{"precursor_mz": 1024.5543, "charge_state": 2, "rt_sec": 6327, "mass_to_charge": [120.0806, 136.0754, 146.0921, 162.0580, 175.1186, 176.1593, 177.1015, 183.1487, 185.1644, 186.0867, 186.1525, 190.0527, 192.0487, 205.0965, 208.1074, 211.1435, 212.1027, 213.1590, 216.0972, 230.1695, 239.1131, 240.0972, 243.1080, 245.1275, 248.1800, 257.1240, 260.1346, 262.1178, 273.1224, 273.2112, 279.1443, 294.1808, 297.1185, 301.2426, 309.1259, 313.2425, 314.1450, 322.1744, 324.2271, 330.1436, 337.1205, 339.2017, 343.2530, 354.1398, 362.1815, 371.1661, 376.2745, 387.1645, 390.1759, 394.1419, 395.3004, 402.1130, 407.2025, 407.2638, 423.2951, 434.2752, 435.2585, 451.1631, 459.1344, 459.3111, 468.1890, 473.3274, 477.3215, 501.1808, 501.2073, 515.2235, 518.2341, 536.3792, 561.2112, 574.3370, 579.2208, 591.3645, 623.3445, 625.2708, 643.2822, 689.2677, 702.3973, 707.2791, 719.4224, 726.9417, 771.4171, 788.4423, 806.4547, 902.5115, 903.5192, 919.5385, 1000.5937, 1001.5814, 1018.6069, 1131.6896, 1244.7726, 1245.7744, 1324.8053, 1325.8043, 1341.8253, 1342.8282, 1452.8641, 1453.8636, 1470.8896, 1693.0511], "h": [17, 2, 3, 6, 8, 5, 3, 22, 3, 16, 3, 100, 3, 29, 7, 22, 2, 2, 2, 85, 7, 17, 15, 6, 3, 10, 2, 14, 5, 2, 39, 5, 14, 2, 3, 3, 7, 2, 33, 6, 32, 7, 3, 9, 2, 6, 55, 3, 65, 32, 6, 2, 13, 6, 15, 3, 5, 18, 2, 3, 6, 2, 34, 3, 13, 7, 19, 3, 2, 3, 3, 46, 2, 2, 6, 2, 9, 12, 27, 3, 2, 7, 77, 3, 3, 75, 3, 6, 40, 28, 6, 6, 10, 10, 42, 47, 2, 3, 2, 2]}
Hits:
1. [Acetyl]-M[Oxidation]FGGQQPILVLSQNTK[TMT6plex] [99%]
PTMs: acetylation on the N-terminus, oxidation on M1 and a TMT 6/10/11-plex tag on K16
Formula: C88[13C]4H151N22[15N]O27S
Mass error: -1.7 ppm
Matched intensity: 83%
Protein match: T-complex protein 1 subunit gamma (CCT3, P48605)
Position in protein: 1-16
Species: Drosophila melanogaster
Fragment assignments: 376.2745: y1 | 477.3215: y2 | 591.3645: y3 | 719.4224: y4 | 806.4547: y5 | 919.5385: y6 | 1018.6069: y7 | 1131.6896: y8 | 1244.7726: y9 | 1341.8253: y10 | 190.0527: b1 | 337.1205: b2 | 394.1419: b3 | 451.1631: b4 | 579.2208: b5 | 707.2791: b6 | 459.3111: y2-H2O | 574.3370: y3-NH3 | 702.3973: y4-NH3 | 788.4423: y5-H2O | 902.5115: y6-NH3 | 1000.5937: y7-H2O | 1001.5814: y7-NH3 | 1324.8053: y10-NH3 | 1452.8641: y11-NH3 | 273.1224: b2-CH4SO | 330.1436: b3-CH4SO | 387.1645: b4-CH4SO | 515.2235: b5-CH4SO | 561.2112: b5-H2O | 643.2822: b6-CH4SO | 689.2677: b6-H2O | 162.0580: a1 | 309.1259: a2 | 177.1015: internal-FG-CO | 183.1487: internal-PI-CO | 185.1644: internal-LV-CO | 186.0867: internal-GQ | 205.0965: internal-FG | 211.1435: internal-PI | 213.1590: internal-LV | 216.0972: internal-SQ | 243.1080: internal-QN | 257.1240: internal-QQ | 262.1178: internal-FGG | 314.1450: internal-GQQ | 324.2271: internal-PIL | 339.2017: internal-QPI | 371.1661: internal-GGQQ | 390.1759: internal-FGGQ | 423.2951: internal-PILV | 536.3792: internal-PILVL | 120.0806: imm(F) | 230.1695: tag ion | 903.5192: y6-NH3 13C | 1245.7744: y9 13C | 1325.8043: y10-NH3 13C | 1342.8282: y10 13C | 1453.8636: y11-NH3 13C

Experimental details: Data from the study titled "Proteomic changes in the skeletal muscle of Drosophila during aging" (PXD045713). The sample was obtained from Drosophila melanogaster. Sample conditions: run type: fraction series; strain: w1118; material: thorax (skeletal muscle), male; mixed conditions: age 1 week and 8 weeks; fraction: 2. Digestion protease: trypsin. Acquired on Orbitrap Fusion with HCD.